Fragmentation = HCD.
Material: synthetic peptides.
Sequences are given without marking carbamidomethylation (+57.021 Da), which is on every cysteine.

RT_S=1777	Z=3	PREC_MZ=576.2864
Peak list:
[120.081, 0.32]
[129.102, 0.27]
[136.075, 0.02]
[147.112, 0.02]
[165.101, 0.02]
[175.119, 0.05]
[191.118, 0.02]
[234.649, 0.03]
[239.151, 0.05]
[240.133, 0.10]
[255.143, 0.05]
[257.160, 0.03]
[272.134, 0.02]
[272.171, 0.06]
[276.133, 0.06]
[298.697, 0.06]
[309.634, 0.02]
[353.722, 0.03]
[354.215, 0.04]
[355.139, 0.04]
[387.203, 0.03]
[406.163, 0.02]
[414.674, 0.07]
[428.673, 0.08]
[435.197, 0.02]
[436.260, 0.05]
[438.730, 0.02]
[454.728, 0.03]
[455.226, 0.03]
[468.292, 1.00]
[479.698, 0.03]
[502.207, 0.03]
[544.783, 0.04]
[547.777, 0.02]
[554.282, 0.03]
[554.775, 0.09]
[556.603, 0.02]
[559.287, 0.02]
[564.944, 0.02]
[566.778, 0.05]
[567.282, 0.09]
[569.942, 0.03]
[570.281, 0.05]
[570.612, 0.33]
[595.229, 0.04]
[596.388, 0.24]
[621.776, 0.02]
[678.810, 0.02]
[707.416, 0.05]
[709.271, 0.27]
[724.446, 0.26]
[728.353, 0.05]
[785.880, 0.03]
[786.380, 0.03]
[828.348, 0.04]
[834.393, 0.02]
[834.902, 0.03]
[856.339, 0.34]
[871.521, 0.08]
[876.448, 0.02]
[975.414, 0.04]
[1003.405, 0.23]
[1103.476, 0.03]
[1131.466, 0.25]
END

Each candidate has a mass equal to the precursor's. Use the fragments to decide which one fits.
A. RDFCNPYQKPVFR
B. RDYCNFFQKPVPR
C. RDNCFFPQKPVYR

Answer: B
Number of matched b and y ions: 4 for A, 21 for B and 4 for C.

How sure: very strong
Ion assignments: 175.119 y1; 272.171 y2; 468.292 y4; 234.649 y4++; 596.388 y5; 298.697 y5++; 724.446 y6; 871.521 y7; 436.260 y7++; 785.880 y12++; 272.134 b2; 435.197 b3; 595.229 b4; 709.271 b5; 355.139 b5++; 856.339 b6; 428.673 b6++; 1003.405 b7; 502.207 b7++; 1131.466 b8; 678.810 b10++; 255.143 y2-NH3; 354.215 y3-NH3; 707.416 y6-NH3; 621.776 b9-NH3++; 828.348 a6; 975.414 a7; 1103.476 a8; 570.281 p-H2O+++; 570.612 p-NH3+++; 257.160 int. QK; 276.133 int. FQ; 120.081 Imm-F; 136.075 Imm-Y; 786.380 y12++ isotope